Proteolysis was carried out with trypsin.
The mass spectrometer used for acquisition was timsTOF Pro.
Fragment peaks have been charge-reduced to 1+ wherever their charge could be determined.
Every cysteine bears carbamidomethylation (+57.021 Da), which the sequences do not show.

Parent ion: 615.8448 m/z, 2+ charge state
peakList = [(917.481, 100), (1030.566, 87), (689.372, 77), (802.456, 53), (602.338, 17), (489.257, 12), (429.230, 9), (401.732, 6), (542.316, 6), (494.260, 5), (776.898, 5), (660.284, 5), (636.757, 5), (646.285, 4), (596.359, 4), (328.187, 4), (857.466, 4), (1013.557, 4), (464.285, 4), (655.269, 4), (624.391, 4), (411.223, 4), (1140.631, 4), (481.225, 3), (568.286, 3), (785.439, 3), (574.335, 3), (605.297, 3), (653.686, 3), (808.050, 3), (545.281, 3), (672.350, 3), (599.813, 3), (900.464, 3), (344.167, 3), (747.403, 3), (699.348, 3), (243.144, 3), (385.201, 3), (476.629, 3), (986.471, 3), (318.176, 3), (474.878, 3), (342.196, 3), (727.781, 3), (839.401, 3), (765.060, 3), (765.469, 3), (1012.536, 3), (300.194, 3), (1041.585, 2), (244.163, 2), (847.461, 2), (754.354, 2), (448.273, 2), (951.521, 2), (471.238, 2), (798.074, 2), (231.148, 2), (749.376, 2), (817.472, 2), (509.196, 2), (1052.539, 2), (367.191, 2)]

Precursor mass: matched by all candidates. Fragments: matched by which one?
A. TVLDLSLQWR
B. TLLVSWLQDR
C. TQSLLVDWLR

The answer is A. Matching b and y ions: 9 for A, 0 for B and 0 for C.

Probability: 0.99
Marked peaks: y3 = 489.257, y4 = 602.338, y5 = 689.372, y6 = 802.456, y6 2+ = 401.732, y7 = 917.481, y8 = 1030.566, b4 = 429.230, b5 = 542.316, y2-NH3 = 344.167, y5-NH3 = 672.350, y7-NH3 = 900.464, b4-H2O = 411.223, VLD internal = 328.187